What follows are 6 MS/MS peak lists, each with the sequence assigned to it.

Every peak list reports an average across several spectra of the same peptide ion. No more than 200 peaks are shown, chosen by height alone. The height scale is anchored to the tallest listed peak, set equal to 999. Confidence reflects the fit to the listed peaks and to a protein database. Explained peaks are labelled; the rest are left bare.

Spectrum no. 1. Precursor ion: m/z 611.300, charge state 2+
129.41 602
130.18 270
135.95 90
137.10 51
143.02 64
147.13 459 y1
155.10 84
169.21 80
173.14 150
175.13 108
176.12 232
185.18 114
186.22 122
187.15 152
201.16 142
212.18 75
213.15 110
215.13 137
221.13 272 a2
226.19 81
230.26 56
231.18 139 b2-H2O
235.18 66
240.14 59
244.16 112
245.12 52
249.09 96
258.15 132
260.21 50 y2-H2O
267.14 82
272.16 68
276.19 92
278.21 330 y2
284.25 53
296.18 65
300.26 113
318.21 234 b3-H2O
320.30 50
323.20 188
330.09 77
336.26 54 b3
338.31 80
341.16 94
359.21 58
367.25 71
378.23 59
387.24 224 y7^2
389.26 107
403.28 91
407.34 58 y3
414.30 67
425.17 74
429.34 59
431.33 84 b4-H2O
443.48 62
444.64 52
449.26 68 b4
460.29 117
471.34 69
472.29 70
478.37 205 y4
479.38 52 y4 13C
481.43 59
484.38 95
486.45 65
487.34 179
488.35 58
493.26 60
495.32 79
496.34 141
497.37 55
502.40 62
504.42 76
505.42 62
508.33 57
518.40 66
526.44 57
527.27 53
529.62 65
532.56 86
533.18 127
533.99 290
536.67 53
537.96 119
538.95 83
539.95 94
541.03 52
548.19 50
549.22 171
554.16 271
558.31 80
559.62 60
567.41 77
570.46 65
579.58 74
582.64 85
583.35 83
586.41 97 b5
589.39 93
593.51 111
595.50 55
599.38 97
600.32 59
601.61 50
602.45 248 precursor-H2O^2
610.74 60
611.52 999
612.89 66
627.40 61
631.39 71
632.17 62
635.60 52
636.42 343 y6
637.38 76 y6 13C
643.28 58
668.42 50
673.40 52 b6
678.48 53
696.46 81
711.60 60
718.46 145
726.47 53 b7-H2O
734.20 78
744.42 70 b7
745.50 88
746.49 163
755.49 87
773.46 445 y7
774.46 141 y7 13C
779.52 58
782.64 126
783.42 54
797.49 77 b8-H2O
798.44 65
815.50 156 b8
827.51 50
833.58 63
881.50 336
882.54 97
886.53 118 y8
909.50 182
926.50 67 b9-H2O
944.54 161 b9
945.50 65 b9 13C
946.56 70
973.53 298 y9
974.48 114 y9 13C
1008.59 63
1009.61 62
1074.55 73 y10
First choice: FTSLHSAAEMK
Posterior probability: 0.99
Chemical formula: C53H84N14O17S
Cleavages seen: 10 of 10

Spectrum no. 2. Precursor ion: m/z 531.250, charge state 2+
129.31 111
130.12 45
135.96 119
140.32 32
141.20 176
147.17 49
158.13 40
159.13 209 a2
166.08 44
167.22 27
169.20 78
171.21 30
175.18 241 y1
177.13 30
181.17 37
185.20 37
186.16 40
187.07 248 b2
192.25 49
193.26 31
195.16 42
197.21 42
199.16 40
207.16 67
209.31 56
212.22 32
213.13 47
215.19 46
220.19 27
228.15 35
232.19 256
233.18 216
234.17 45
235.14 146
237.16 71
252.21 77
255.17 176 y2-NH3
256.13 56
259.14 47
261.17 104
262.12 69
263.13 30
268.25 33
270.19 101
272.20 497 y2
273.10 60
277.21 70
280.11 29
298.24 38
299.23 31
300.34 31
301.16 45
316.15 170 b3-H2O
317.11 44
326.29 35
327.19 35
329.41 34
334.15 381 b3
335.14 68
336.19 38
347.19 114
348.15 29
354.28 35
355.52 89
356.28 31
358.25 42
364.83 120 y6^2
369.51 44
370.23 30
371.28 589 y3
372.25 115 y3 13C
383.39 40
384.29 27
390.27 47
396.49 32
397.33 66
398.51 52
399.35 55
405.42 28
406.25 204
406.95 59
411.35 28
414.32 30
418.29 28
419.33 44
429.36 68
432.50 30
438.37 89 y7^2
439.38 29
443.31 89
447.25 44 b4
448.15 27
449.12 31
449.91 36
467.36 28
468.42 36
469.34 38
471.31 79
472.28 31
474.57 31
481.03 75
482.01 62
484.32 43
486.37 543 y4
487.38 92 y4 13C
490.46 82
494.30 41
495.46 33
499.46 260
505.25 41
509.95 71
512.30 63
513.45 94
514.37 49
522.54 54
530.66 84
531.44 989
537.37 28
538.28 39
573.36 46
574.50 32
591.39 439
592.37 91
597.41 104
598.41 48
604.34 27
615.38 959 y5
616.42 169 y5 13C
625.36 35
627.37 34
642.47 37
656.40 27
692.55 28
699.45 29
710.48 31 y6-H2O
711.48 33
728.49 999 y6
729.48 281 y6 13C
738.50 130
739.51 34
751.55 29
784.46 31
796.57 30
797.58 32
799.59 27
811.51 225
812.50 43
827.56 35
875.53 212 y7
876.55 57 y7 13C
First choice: GEM[+15.9949]LEDVPR
Posterior probability: 0.99
Chemical formula: C43H72N12O17S
Cleavages seen: 7 of 8

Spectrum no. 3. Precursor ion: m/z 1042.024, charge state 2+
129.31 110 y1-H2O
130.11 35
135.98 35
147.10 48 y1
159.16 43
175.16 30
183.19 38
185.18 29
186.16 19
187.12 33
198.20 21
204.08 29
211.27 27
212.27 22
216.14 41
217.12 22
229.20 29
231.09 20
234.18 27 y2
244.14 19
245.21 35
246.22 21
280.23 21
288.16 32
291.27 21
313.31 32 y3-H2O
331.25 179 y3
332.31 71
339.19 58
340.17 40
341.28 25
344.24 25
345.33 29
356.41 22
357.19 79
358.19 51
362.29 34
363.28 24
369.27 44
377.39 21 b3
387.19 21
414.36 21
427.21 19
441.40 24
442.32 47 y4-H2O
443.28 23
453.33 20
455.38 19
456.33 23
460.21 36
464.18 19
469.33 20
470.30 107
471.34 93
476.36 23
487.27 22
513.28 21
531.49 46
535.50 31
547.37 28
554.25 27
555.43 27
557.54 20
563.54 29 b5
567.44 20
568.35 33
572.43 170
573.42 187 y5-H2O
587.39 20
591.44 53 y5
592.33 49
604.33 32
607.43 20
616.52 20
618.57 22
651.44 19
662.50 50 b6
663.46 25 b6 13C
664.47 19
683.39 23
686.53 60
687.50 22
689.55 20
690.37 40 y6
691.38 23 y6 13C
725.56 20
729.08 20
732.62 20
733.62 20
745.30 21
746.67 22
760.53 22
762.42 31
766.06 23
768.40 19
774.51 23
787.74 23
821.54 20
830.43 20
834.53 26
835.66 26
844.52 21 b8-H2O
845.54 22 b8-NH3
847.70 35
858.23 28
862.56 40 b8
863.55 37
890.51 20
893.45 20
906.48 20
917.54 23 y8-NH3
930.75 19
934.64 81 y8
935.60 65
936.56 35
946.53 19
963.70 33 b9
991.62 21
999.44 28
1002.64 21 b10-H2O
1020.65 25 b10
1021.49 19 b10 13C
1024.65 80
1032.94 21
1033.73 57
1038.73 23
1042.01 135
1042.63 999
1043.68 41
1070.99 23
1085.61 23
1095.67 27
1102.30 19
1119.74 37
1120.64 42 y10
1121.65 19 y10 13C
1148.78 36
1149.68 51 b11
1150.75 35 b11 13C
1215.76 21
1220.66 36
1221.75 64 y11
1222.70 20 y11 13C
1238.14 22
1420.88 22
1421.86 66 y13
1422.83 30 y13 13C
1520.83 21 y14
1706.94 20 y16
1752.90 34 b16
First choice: KFTGEVSLTGQ[+0.9840]PFVMEPSK
Posterior probability: 0.99
Chemical formula: C94H147N21O30S
Cleavages seen: 12 of 18

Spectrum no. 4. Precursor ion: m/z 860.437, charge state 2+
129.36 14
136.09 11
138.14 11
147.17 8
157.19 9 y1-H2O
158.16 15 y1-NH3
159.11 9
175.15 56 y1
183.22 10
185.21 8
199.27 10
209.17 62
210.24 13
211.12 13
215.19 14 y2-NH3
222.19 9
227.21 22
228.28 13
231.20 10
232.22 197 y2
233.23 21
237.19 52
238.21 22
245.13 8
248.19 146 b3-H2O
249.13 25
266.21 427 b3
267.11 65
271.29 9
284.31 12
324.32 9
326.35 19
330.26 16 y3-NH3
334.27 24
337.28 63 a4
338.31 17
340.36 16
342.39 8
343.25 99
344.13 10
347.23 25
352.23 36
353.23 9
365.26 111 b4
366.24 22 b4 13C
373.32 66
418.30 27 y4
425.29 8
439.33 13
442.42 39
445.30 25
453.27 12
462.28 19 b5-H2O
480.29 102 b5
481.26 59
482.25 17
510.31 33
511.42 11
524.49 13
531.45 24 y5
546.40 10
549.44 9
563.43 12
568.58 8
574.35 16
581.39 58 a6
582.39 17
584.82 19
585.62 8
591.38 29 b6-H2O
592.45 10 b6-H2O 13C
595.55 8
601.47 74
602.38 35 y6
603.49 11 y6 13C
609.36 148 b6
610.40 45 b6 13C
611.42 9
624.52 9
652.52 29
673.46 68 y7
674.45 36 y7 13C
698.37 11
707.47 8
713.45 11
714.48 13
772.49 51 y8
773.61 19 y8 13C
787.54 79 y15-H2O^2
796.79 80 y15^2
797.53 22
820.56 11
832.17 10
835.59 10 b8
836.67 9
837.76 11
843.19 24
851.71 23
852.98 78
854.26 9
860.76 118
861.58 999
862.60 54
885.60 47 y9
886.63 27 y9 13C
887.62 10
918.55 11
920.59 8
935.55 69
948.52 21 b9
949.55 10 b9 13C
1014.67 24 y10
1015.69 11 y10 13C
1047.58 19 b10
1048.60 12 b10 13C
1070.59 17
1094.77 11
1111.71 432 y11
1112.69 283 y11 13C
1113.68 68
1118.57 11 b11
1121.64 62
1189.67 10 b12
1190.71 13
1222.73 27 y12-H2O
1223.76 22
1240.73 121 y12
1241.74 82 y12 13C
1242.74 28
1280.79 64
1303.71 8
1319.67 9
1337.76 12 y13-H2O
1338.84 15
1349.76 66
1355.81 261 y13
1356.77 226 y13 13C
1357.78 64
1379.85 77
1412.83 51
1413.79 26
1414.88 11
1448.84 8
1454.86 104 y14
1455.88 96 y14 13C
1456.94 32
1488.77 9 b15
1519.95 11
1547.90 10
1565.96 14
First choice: GAHVDEPELVAALADGR
Posterior probability: 0.99
Chemical formula: C73H118N22O26
Cleavages seen: 14 of 16

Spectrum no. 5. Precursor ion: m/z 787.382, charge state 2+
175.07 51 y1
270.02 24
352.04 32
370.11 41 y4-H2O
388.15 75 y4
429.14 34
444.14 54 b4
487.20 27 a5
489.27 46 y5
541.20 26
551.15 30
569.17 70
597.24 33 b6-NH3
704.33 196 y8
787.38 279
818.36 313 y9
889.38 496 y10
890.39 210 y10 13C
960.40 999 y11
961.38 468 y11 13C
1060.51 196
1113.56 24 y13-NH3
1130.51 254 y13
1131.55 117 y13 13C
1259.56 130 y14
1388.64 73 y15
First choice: GQEEAVAANGTGTGVGR
Posterior probability: 0.99
Chemical formula: C62H104N22O26
Cleavages seen: 10 of 16

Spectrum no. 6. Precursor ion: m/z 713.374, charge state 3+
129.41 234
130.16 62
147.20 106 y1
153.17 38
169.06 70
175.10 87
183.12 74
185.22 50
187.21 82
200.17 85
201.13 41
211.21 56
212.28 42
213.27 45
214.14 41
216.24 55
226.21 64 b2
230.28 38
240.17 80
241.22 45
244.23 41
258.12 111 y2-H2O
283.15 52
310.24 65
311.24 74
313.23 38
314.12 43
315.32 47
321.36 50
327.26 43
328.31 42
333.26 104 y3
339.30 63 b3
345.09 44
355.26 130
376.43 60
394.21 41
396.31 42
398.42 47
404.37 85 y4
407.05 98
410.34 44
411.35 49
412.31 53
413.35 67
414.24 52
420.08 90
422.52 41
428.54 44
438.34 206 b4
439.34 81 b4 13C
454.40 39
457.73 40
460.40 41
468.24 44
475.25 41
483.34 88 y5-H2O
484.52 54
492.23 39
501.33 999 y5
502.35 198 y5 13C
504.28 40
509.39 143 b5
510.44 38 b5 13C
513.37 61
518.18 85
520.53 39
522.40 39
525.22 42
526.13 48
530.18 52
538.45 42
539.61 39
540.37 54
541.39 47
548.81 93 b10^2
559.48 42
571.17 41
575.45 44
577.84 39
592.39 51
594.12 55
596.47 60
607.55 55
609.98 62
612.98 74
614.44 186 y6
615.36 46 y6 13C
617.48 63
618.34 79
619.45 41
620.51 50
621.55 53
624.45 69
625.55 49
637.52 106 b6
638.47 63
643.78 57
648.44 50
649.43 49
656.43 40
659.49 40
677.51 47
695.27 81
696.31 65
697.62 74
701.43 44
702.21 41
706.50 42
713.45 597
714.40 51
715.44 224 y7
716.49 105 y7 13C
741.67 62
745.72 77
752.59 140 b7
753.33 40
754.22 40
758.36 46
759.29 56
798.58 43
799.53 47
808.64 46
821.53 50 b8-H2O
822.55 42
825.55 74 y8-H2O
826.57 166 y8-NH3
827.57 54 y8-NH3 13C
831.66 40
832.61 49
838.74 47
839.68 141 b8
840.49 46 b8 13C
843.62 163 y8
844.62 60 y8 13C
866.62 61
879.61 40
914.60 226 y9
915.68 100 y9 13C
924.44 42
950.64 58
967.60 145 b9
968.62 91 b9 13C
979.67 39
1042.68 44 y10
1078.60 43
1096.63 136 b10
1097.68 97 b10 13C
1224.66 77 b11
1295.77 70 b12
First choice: KPLVAQDSQEQAQTIPAGEK
Posterior probability: 0.99
Chemical formula: C91H152N26O33
Cleavages seen: 17 of 19

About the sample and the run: Derived from Zea mays. Method used for fragmentation: HCD. Fragments were measured at unit resolution, so match them within 0.5 m/z.